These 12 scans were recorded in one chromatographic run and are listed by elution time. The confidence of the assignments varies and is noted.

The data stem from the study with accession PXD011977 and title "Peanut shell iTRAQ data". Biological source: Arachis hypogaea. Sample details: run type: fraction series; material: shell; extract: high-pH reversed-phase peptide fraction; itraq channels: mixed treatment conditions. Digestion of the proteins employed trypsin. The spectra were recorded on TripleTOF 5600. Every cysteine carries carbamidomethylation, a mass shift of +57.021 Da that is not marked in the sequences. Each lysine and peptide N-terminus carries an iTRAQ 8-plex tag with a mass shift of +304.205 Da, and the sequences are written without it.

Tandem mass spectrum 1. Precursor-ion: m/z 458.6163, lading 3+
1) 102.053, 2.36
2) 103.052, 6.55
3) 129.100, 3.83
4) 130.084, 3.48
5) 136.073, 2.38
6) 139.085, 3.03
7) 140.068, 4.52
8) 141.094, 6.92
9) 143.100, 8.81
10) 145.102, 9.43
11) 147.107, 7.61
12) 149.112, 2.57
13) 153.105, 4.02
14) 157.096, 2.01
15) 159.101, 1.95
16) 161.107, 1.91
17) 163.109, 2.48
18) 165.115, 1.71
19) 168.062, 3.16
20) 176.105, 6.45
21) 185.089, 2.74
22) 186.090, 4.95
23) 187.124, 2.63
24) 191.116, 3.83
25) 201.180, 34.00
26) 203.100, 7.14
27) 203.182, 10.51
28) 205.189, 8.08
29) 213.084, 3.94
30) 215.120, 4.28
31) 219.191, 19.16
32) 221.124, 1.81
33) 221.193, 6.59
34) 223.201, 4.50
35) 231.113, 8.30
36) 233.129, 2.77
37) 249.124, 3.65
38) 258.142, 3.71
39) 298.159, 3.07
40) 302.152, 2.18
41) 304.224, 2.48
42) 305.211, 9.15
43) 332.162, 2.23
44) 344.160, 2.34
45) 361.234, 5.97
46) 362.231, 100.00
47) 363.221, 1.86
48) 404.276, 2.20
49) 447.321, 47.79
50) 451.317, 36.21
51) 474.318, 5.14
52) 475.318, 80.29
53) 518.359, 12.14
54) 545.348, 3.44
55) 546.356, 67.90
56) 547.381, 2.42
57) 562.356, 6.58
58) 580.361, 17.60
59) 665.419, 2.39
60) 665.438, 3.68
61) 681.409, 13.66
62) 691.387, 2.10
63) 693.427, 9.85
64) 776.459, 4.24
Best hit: GLAFTEK (high, 99%)
Elemental formula: C49[13C]14H104N14[15N]2O17
Annotation:
- 231.11: internal-FT-18
- 249.12: internal-FT
- 305.21: whole tag
- 362.23: b1
- 447.32: a2
- 451.32: y1
- 475.32: b2
- 518.36: a3
- 546.36: b3
- 562.36: y2-18
- 580.36: y2
- 681.41: y3
- 693.43: b4
- 776.46: b5-18

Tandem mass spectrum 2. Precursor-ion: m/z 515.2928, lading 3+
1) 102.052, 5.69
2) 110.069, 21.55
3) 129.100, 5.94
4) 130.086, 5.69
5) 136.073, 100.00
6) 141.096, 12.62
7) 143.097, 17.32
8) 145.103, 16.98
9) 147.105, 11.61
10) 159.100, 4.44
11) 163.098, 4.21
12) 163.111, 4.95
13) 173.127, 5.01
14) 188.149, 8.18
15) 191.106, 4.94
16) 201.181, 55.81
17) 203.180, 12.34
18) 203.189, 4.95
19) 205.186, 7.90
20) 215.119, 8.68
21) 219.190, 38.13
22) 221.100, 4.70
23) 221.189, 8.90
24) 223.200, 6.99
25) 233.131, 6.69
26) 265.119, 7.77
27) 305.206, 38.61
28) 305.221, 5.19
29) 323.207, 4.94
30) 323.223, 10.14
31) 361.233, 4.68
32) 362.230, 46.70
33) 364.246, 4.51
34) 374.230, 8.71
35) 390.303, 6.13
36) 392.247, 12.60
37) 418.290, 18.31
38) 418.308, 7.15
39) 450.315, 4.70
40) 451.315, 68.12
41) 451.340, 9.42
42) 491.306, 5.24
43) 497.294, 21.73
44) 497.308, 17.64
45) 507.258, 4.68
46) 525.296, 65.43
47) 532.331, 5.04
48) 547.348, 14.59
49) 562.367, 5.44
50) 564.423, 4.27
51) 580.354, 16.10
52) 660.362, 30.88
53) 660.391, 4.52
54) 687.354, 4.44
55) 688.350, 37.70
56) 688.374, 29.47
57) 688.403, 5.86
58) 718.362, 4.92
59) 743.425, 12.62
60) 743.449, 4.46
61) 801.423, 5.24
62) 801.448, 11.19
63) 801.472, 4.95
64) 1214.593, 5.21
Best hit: GYYIYEK (high, 99%)
Elemental formula: C60[13C]14H110N14[15N]2O19
Annotation:
- 136.07: imm(Y)
- 362.23: b1
- 451.32: y1
- 497.31: a2
- 525.30: b2
- 580.35: y2
- 660.36: a3
- 688.35: b3
- 743.43: y3
- 801.45: b4

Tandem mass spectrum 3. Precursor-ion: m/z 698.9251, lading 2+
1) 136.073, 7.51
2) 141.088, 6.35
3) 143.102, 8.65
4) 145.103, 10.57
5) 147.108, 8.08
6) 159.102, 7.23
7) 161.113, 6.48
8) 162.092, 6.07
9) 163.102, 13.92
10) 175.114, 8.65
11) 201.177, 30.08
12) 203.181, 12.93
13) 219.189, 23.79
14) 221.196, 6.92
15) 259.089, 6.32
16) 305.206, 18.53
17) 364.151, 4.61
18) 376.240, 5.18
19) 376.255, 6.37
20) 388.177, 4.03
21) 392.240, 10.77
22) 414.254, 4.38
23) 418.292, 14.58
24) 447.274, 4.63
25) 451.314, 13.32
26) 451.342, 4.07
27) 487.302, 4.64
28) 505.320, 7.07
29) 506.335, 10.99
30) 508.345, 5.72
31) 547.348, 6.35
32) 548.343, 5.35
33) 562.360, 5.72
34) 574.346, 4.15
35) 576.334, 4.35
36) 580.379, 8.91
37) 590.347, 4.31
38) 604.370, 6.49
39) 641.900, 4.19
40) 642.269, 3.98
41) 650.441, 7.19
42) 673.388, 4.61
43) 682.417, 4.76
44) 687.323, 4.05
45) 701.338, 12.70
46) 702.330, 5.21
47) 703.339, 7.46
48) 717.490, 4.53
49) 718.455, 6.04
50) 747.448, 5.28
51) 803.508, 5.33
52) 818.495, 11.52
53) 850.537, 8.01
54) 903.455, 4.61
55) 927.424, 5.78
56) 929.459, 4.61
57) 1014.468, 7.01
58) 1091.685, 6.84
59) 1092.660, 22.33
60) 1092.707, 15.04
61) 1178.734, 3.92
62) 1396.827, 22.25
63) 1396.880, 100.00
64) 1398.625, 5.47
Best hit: IESLAQK (fairly high, 90%)
Elemental formula: C48[13C]14H109N15[15N]2O18
Annotation:
- 418.29: b1
- 451.31: y1
- 547.35: b2
- 562.36: y2-17
- 747.45: b4
- 818.50: b5
- 850.54: y5

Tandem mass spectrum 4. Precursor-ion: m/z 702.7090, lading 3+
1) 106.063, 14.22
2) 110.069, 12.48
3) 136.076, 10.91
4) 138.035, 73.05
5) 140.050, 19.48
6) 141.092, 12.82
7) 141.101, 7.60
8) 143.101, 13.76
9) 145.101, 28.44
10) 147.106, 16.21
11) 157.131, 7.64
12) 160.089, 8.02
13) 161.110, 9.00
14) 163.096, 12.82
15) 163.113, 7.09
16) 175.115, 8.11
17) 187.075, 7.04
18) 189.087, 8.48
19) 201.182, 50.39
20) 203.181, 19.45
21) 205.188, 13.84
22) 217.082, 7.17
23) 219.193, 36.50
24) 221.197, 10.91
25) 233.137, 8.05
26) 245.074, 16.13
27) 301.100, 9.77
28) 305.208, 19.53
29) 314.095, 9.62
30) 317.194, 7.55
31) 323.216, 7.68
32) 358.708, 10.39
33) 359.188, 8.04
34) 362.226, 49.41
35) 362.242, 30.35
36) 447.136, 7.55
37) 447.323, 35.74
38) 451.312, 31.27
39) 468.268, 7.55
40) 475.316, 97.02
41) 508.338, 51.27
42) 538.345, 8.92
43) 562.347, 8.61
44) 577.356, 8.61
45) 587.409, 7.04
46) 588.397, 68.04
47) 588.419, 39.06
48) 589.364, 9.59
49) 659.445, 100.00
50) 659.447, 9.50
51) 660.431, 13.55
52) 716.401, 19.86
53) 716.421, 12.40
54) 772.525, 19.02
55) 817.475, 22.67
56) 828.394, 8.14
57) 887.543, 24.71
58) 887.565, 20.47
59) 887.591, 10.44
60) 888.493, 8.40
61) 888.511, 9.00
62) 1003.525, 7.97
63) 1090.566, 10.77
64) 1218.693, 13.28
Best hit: YCEANQVQSALSK (low, 55%); else another sequence or form (low, 45%)
Annotation:
- 136.08: imm(Y)
- 451.31: y1
- 468.27: b1
- 538.35: y2
- 828.39: b4

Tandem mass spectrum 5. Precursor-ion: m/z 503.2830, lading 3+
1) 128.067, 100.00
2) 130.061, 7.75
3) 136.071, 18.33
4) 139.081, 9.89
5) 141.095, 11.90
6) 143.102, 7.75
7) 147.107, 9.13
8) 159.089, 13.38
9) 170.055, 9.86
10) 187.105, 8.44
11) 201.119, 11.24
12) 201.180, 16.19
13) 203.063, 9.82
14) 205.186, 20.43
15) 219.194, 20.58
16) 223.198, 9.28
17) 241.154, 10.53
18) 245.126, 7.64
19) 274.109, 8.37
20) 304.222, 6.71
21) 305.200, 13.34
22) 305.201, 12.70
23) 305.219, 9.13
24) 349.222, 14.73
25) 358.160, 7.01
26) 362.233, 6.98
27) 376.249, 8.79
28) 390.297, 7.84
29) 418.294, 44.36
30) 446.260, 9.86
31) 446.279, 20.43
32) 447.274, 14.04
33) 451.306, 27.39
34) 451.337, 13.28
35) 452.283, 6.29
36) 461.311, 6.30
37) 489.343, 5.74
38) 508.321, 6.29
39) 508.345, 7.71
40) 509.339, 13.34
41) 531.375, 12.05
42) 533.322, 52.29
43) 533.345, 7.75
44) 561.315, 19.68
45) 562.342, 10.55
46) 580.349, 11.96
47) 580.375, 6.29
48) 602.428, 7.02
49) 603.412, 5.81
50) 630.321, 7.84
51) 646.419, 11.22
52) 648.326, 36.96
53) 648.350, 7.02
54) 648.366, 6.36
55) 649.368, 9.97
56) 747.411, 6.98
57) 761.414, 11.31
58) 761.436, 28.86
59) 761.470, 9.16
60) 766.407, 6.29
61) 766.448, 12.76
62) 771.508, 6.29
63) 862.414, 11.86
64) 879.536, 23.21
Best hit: IDIDVSDALSR (high, 99%)
Elemental formula: C57[13C]7H110N17[15N]O23
From protein: threonine--tRNA ligase (Ahy_A05g025339, A0A445D857)
Position in protein: 543-553
Annotation:
- 245.13: y2-17
- 390.30: a1
- 418.29: b1
- 446.28: y4
- 533.32: b2
- 630.32: y6-18
- 646.42: b3
- 648.33: y6
- 747.41: y7
- 761.44: b4
- 862.41: y8

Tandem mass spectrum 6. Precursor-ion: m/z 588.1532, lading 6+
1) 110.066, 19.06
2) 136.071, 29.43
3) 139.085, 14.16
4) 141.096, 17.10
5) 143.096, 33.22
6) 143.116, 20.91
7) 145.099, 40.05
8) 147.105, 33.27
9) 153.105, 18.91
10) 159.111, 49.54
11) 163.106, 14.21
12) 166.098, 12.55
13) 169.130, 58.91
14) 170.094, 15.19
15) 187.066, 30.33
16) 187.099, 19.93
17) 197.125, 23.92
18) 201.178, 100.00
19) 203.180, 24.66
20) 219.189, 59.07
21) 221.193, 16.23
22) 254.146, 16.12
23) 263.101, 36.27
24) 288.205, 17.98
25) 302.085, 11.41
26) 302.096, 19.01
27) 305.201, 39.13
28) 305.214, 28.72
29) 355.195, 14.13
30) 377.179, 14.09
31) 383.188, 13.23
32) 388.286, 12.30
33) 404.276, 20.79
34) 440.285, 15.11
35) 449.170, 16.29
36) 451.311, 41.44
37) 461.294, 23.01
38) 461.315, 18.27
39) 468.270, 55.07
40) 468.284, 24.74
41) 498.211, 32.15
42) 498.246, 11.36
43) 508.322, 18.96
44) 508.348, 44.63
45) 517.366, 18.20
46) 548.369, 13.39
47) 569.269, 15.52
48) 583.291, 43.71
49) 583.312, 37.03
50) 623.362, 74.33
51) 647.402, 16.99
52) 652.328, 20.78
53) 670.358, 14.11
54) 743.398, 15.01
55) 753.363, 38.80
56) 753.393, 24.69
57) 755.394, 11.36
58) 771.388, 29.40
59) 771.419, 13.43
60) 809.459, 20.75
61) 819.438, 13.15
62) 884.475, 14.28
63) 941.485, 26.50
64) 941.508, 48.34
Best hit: YDSTLGIFDADVKPVGEDAISVDGK (fairly high, 90%)
Elemental formula: C136[13C]21H251N36[15N]3O51
Annotation:
- 302.10: internal-DAD
- 305.21: whole tag
- 383.19: internal-PVGE
- 440.29: a1
- 451.31: y1
- 468.27: b1
- 508.35: y2
- 583.31: b2
- 623.36: y3
- 647.40: internal-DVK
- 652.33: b3-18
- 753.36: b4-18
- 771.39: b4
- 809.46: y5
- 884.48: b5
- 941.49: b6

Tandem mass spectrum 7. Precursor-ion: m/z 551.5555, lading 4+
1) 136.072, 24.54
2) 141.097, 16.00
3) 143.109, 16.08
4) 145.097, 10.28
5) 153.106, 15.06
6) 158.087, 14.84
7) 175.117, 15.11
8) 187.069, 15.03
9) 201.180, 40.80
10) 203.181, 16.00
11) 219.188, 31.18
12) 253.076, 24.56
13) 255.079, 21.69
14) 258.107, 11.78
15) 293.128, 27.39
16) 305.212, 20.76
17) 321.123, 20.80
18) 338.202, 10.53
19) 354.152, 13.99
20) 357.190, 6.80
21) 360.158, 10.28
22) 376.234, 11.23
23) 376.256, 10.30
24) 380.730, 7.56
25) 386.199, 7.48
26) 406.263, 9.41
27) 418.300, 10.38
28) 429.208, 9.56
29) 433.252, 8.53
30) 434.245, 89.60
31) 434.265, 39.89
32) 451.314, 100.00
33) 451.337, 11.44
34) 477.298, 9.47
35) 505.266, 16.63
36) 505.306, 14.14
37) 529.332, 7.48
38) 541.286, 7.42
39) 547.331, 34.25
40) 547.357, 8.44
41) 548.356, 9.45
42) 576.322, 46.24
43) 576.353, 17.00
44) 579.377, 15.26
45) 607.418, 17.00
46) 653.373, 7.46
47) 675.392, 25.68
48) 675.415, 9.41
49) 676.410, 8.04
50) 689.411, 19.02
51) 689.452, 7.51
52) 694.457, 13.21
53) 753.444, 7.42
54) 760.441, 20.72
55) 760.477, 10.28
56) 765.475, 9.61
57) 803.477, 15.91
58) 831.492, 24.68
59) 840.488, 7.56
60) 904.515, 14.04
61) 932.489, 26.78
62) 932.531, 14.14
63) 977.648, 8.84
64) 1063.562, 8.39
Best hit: AEALAALNSAFSSSGAK (high, 99%)
Elemental formula: C82[13C]14H159N25[15N]2O31
Annotation:
- 305.21: whole tag
- 376.26: b1
- 451.31: y1
- 477.30: a2
- 576.32: b3
- 579.38: y3
- 689.41: b4
- 753.44: y5
- 760.44: b5
- 831.49: b6
- 840.49: y6

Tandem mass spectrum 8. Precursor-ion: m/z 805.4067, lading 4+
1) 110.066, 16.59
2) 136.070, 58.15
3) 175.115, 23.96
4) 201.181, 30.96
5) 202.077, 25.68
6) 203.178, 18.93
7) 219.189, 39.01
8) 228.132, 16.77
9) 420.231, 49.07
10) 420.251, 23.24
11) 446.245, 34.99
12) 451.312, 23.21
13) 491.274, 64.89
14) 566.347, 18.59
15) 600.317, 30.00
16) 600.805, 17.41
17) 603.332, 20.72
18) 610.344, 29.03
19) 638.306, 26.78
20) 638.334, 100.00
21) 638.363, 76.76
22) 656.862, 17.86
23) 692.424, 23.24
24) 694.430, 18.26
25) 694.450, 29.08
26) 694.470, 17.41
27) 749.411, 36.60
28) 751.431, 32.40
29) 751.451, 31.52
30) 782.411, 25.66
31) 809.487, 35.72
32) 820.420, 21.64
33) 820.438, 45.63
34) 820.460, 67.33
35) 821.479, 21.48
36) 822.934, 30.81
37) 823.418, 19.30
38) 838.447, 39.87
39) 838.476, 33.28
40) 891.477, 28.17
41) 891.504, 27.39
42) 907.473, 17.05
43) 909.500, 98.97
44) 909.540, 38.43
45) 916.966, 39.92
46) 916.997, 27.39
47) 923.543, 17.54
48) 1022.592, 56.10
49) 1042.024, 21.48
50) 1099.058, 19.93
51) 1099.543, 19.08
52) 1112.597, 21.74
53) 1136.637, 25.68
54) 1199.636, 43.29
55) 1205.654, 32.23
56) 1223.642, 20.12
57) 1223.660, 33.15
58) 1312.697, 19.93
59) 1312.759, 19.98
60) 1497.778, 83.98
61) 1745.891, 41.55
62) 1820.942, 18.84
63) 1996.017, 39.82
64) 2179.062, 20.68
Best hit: DAFLSALNSYSTFGQLSSTDDSKR (high, 99%)
Elemental formula: C126[13C]14H220N36[15N]2O48
From protein: chitinase (Ahy_A08g039016, A0A445BVD0)
Position in protein: 105-128
Annotation:
- 446.25: internal-FGQL
- 491.27: b2
- 600.32: y8^2
- 610.34: a3
- 638.33: b3
- 656.86: y9^2
- 694.45: y3
- 749.41: y11^2
- 751.43: b4
- 809.49: y4
- 820.46: b5-18
- 822.93: y12^2
- 823.42: y20^3
- 838.45: b5
- 891.48: b6-18
- 907.47: y5-17
- 909.50: b6
- 916.97: y14^2
- 1022.59: b7
- 1042.02: y16^2
- 1099.06: y17^2
- 1112.60: y7
- 1136.64: b8
- 1199.64: y8
- 1205.65: b9-18
- 1223.66: b9
- 1312.70: y9
- 1497.78: y11
- 1745.89: y13
- 1996.02: y15
- 2179.06: y17-18

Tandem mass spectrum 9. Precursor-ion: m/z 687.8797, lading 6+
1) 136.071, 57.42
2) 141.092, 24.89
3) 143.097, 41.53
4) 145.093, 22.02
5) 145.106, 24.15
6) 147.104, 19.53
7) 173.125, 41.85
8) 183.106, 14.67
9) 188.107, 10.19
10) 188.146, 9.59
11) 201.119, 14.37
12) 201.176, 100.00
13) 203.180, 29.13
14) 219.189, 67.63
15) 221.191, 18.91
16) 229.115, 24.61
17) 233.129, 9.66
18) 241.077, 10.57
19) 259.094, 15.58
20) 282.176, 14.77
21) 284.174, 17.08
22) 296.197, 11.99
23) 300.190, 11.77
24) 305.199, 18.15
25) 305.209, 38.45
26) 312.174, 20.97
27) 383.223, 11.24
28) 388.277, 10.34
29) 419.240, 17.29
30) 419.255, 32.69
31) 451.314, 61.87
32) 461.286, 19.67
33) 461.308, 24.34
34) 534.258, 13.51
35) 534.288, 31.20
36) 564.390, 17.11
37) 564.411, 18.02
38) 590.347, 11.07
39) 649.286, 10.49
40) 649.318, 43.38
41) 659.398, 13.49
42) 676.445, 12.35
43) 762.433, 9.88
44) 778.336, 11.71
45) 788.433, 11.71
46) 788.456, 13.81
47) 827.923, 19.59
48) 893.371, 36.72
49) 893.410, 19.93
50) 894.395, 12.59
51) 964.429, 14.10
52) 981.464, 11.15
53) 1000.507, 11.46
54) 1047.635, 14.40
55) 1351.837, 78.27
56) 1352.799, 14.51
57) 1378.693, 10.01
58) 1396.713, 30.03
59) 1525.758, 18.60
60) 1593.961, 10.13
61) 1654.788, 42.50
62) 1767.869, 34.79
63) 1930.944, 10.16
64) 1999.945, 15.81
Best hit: NDDEDAKEELYSLVTVVEIPKEEIK (high, 99%)
Elemental formula: C155[13C]28H301N41[15N]4O60
Annotation:
- 300.19: internal-SLV
- 419.26: b1
- 451.31: y1
- 534.29: b2
- 564.41: y2
- 649.32: b3
- 659.40: internal-PKE
- 762.43: internal-AKEE
- 778.34: b4
- 893.37: b5
- 964.43: b6
- 1000.51: b12-18^2
- 1351.84: y6
- 1378.69: b7-18
- 1396.71: b7
- 1525.76: b8
- 1593.96: y8
- 1654.79: b9
- 1767.87: b10
- 1930.94: b11
- 1999.95: b12-18

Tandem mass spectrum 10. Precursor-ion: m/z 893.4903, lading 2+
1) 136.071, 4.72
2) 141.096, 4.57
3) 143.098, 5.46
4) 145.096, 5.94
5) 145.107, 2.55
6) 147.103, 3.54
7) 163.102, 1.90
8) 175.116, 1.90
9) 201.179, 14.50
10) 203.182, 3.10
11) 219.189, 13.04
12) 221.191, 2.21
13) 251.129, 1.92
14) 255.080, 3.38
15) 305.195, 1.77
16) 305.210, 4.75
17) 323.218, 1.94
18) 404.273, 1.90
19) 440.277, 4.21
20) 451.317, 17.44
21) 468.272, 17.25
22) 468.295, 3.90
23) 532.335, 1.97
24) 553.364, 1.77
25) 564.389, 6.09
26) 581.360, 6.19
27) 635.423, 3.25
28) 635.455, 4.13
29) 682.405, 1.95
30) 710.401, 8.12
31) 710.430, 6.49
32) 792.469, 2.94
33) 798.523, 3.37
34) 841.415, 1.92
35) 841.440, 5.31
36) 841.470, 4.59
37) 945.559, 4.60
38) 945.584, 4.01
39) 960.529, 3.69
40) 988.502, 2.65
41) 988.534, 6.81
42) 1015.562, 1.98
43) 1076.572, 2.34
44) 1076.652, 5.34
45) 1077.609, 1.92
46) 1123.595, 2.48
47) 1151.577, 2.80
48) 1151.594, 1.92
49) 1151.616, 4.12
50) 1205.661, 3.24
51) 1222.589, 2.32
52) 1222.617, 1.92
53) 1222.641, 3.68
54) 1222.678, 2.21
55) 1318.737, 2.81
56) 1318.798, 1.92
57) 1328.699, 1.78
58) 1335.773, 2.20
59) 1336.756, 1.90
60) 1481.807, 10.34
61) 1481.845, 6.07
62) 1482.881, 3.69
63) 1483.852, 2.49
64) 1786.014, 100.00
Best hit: YLEMFYALK (high, 99%)
Elemental formula: C72[13C]14H132N16[15N]2O20S
Annotation:
- 305.21: whole tag
- 440.28: a1
- 451.32: y1
- 468.27: b1
- 553.36: a2
- 581.36: b2
- 682.41: a3
- 710.40: b3
- 841.44: b4
- 945.56: y5
- 988.50: b5
- 1151.58: b6
- 1205.66: y7
- 1222.62: b7
- 1318.74: y8
- 1786.01: precursor

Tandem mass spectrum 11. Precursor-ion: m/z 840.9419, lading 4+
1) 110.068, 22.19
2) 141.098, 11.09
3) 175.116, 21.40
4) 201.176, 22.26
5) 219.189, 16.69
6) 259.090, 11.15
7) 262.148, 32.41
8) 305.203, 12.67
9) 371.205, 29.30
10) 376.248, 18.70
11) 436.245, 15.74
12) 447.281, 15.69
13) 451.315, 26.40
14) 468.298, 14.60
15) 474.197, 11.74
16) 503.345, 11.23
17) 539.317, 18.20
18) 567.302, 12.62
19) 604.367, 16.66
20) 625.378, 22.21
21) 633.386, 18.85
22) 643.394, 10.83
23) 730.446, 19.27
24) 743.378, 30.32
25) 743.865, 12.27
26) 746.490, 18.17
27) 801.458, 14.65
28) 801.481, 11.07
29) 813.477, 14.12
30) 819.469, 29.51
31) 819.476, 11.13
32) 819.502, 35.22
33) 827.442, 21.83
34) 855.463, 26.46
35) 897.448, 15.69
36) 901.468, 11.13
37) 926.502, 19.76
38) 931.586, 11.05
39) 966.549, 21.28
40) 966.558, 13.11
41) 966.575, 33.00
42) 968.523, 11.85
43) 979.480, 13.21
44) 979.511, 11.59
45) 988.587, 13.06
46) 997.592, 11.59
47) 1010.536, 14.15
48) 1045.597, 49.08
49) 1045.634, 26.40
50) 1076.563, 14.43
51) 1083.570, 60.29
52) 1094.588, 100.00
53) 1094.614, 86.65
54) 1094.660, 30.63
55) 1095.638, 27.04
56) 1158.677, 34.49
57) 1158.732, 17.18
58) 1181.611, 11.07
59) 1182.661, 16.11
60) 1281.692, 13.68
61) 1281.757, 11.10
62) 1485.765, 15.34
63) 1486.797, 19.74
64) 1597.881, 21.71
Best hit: QSLINAGGIIEQSFLPGPFSVEM(ox)SSK (fairly high, 90%)
Elemental formula: C136[13C]14H242N36[15N]2O46S
From protein: Lipoxygenase (Ahy_A09g045487, A0A445BMH5)
Position in protein: 573-598
Annotation:
- 451.32: y1
- 625.38: y3
- 633.39: b3
- 743.38: y11^2
- 901.47: y5
- 988.59: b7
- 1045.60: b8
- 1158.68: b9
- 1485.77: y11
- 1597.88: b13-18

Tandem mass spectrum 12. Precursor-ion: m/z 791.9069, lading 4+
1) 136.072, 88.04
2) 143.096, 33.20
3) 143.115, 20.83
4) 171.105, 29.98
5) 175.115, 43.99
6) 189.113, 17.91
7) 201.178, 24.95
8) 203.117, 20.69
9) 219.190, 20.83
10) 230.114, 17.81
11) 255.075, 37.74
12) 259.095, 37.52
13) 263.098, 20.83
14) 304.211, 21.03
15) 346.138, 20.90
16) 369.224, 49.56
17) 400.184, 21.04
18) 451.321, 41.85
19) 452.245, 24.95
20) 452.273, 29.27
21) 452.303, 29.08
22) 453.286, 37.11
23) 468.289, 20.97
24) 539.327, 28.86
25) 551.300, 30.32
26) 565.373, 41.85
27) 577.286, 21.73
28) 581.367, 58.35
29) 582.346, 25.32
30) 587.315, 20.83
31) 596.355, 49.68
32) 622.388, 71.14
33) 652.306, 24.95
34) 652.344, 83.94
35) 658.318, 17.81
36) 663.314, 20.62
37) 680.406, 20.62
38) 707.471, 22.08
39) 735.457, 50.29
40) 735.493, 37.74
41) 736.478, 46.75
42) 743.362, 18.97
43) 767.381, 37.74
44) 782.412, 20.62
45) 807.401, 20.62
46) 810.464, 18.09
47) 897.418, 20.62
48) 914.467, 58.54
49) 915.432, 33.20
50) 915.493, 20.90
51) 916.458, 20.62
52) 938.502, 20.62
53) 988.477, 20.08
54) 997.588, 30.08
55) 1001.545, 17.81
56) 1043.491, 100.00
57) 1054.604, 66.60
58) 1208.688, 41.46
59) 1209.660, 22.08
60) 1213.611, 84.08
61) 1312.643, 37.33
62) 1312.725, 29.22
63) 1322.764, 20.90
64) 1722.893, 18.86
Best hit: FLGLFDGPGITTDTIVAVEFDTYVNR (fairly high, 90%)
Elemental formula: C139[13C]7H222N33[15N]O44
From protein: Legume lectin domain-containing protein (Ahy_A07g036498, A0A445CGD5)
Position in protein: 108-133
Annotation:
- 452.27: b1
- 551.30: y4
- 565.37: b2
- 622.39: b3
- 652.34: y5
- 735.46: b4
- 767.38: y6
- 897.42: y7-17
- 997.59: b6
- 1043.49: y8
- 1054.60: b7
- 1208.69: b9
- 1213.61: y10
- 1312.64: y11